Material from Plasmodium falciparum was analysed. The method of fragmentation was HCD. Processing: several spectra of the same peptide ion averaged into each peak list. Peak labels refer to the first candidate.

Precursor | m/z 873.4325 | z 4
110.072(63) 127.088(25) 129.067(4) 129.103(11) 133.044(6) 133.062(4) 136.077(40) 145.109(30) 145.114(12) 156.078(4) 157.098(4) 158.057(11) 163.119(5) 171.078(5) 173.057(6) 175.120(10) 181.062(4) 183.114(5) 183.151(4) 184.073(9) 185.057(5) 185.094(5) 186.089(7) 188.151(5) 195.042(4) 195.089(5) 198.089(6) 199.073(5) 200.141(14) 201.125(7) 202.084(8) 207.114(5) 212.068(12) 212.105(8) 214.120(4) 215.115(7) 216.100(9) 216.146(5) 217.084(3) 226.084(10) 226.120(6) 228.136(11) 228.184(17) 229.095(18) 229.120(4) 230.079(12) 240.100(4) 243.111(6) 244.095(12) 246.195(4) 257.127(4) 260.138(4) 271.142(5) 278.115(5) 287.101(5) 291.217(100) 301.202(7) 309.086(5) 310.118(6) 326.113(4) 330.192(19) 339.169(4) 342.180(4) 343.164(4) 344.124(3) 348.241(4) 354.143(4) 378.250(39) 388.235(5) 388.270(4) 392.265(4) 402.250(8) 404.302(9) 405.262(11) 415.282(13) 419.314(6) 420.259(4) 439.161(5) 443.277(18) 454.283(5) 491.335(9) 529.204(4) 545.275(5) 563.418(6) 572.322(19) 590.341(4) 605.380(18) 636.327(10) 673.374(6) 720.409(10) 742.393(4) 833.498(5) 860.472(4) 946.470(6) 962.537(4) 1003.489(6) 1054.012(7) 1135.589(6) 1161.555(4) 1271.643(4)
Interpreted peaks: y1 = 291.217 | imm(H) = 110.072 | y2 = 378.250 | tag ion = 145.109 | b2 = 330.192 | b4 = 572.322 | b3 = 443.277 | y4 = 605.380 | a3 = 415.282 | ADG internal = 244.095 | y5 = 720.409 | y10^2 = 636.327 | y3 = 491.335 | b17^2 = 1054.012 | imm(C(cam)) = 133.044 | b5 = 673.374 | b9 = 1003.489 | HGD internal = 310.118 | b8 = 946.470 | b1 = 216.146 | HGDE internal = 439.161 | y6 = 833.498 | a1 = 188.151 | b6-H2O = 742.393 | IDN internal = 343.164 | y7 = 962.537 | y10 = 1271.643 | NNI internal = 342.180 | DNN internal = 344.124
Match: [+144.1021]-ANIETSADGLC[+57.0215]NK[+144.1021]TDNNIHGDEIDNISK[+144.1021] (99%)
Modifications: an iTRAQ 4-plex tag on the N-terminus, carbamidomethylation on C11, an iTRAQ 4-plex tag on K13 and an iTRAQ 4-plex tag on K28; Elemental formula: C135[13C]9H236N41[15N]3O54S; Monoisotopic mass: 3489.7007 Da; Intensity explained: 47%; Cleavages seen: 16 of 27; Residues the ladder does not order: S6-D8, L10-N17, H19-D21